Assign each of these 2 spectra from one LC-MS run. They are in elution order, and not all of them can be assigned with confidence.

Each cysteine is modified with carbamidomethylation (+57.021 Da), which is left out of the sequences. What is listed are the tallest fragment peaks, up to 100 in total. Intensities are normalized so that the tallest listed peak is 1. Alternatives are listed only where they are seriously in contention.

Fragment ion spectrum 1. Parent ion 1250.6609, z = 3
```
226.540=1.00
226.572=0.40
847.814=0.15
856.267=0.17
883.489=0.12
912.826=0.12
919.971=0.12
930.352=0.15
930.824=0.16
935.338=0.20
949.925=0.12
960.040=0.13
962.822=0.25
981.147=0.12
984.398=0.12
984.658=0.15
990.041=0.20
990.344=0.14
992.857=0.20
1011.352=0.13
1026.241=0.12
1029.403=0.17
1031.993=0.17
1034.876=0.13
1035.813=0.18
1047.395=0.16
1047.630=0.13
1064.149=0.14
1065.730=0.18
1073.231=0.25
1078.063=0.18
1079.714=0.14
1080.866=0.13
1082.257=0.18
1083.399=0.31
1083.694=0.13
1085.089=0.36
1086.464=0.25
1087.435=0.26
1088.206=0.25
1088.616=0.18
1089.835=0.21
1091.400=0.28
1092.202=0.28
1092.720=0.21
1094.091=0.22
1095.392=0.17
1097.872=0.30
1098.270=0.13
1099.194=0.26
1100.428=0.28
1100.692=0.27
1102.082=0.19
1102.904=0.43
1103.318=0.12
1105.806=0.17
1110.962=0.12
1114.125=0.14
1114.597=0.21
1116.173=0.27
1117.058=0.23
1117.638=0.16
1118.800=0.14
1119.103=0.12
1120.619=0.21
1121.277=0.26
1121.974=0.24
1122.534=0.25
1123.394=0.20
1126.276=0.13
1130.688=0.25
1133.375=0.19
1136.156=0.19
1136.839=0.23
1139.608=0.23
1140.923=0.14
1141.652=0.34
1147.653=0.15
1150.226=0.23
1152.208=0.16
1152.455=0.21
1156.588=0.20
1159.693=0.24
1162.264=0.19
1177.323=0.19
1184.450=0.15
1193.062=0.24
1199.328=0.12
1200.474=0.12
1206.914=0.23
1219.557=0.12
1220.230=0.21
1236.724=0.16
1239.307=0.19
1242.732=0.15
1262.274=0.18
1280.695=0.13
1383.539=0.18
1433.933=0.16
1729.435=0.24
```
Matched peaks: none made
Putative IDs: no reliable match

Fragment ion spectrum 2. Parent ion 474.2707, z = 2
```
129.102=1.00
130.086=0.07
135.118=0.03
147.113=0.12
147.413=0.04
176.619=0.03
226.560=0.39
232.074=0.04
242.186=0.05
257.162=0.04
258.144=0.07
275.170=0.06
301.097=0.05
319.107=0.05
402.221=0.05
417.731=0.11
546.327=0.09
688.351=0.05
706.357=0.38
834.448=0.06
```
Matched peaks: 147.113 is y_1 +K | 275.170 is y_2 +Q | 546.327 is y_5 +ASL | 706.357 is y_6 +C | 834.448 is y_7 +K | 417.731 is y_7(2+) | 242.186 is b_2 +LK | 402.221 is b_3 +C | 129.102 is y_1-18 | 130.086 is y_1-17 | 257.162 is y_2-18 | 258.144 is y_2-17 | 688.351 is y_6-18 | 301.097 is int. CAS-18 | 319.107 is int. CAS
Putative IDs:
1) LKCASLQK [90%]

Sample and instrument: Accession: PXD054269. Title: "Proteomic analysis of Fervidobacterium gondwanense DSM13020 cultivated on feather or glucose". Material from Fervidobacterium gondwanense DSM 13020 was analysed. The peptides result from digestion with trypsin. Instrument used: Orbitrap Exploris 480.